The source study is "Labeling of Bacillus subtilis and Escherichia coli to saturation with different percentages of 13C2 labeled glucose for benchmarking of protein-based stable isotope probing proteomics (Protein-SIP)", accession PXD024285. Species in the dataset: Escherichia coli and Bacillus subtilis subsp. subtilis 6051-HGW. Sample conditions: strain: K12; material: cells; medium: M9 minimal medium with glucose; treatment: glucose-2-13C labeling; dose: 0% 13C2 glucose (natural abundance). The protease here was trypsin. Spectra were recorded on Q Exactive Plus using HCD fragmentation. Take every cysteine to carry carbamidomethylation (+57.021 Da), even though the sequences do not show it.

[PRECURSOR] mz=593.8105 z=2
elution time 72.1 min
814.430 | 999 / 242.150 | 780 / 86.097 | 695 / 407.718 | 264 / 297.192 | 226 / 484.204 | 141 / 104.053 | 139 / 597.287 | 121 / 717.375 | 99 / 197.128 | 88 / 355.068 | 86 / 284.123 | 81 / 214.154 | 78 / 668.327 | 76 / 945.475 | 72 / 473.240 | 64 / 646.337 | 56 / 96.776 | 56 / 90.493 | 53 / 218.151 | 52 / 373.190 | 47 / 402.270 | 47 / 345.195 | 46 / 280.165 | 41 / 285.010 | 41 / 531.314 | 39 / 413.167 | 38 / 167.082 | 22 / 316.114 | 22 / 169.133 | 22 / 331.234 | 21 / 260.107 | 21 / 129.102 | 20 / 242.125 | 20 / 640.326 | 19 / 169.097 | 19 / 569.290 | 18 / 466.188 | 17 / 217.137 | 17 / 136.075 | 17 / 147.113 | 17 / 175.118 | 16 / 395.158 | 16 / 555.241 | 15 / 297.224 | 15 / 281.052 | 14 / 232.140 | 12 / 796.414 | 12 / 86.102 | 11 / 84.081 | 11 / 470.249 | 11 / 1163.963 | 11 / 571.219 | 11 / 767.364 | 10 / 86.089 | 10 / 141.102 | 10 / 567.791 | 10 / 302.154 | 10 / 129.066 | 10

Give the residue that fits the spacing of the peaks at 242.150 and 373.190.
The spacing comes out at 131.040. That corresponds to methionine (M), residue mass 131.040.

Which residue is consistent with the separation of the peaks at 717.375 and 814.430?
The step is 97.055; proline (P) has residue mass 97.053 and matches it.

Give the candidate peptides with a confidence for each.
1) AGLMPADEAIAK (0.99)

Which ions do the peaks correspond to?
immonium K-NH3 = 84.081; immonium L/I = 86.097; immonium M = 104.053; b2 = 129.066; y1-H2O = 129.102; PA-CO internal = 141.102; y1 = 147.113; PA internal = 169.097; a3 = 214.154; y2 = 218.151; b3 = 242.150; PAD internal = 284.123; GLM internal = 302.154; ADE internal = 316.114; y3 = 331.234; a4 = 345.195; b4 = 373.190; y4 = 402.270; y8++ = 407.718; PADE internal = 413.167; b5 = 470.249; y9++ = 473.240; PADEA internal = 484.204; y5 = 531.314; PADEAI internal = 597.287; y6 = 646.337; y7 = 717.375; y8-H2O = 796.414; y8 = 814.430; y9 = 945.475